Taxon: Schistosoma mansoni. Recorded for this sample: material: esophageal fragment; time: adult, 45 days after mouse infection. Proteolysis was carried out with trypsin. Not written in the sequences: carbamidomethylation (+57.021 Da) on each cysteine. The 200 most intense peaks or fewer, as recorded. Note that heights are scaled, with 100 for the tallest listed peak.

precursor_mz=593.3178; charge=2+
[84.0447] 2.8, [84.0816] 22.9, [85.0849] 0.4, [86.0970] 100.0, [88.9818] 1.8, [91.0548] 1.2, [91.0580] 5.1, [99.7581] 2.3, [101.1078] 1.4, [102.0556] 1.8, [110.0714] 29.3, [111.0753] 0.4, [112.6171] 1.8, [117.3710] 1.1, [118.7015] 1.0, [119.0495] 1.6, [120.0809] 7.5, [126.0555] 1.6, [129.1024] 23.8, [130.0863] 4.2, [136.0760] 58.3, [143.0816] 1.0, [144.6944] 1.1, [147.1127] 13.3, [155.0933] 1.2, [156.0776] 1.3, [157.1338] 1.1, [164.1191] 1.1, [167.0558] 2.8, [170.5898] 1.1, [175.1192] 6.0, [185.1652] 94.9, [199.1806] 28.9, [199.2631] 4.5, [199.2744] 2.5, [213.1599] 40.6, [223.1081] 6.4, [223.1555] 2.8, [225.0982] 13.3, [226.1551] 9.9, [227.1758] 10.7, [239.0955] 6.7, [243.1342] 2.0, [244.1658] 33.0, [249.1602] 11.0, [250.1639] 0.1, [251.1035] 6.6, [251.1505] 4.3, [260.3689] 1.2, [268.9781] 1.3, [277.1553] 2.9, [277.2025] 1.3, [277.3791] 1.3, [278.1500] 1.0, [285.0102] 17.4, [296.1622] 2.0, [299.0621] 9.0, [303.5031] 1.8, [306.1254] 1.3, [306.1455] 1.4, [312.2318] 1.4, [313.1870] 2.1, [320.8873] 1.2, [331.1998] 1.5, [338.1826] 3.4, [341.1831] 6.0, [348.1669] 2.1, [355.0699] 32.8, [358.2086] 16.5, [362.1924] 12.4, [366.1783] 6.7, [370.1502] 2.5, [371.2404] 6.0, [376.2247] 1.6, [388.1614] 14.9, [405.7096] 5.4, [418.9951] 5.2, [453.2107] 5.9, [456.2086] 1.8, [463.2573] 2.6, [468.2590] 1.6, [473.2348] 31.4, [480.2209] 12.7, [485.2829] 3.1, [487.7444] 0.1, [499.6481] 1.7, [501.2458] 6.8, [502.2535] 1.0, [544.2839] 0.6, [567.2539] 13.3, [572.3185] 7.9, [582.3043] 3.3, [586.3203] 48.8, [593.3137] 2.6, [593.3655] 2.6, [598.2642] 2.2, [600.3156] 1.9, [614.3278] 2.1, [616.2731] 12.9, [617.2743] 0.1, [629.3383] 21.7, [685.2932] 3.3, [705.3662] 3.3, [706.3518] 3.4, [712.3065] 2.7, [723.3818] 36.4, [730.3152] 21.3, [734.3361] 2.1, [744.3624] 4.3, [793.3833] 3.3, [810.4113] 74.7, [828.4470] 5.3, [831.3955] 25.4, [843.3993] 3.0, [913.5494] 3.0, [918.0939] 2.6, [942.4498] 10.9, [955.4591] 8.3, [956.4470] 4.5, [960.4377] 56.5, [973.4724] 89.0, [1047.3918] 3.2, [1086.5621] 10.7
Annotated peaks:
K-17 immonium: 84.0816
K-17 immonium iso1: 85.0849
L/I immonium: 86.0970
K immonium: 101.1078
H immonium: 110.0714
H immonium iso1: 111.0753
y1-18: 129.1024
y1-17: 130.0863
Y immonium: 136.0760
y1: 147.1127
a2: 185.1652
b2: 213.1599
YS-28 internal: 223.1081
HL-28 internal: 223.1555
SH internal: 225.0982
y2-18: 226.1551
y2: 244.1658
LY-28 internal: 249.1602
LY-28 internal iso1: 250.1639
YS internal: 251.1035
HL internal: 251.1505
LY internal: 277.1553
SHL internal: 338.1826
y3-17: 341.1831
y3: 358.2086
y6^2+: 362.1924
HLD internal: 366.1783
YSH-18 internal: 370.1502
b3: 376.2247
YSH internal: 388.1614
y7^2+: 405.7096
SHLD internal: 453.2107
y4-17: 456.2086
b4: 463.2573
y4: 473.2348
HLDN internal: 480.2209
LYSH internal: 501.2458
LYSH internal iso1: 502.2535
a5: 572.3185
b5-18: 582.3043
y5: 586.3203
prec^2+: 593.3137
b5: 600.3156
y6-18: 705.3662
y6-17: 706.3518
y6: 723.3818
y7-17: 793.3833
y7: 810.4113
y8-18: 955.4591
y8-17: 956.4470
y8: 973.4724
y9: 1086.5621
Proposed peptide: VLYSHLDNPK - 99%
Mods: none; Elemental formula: C54H84N14O16; Theoretical neutral mass: 1184.6190 Da; Error: +1.7 ppm; Bonds covered: 9 of 9; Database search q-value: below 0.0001; Source protein: Aconitate hydratase, mitochondrial (A0A3Q0KGR3); Position in protein: 62-71; Neutral mass: 1184.621 Da; Order not fixed by the main ion series: none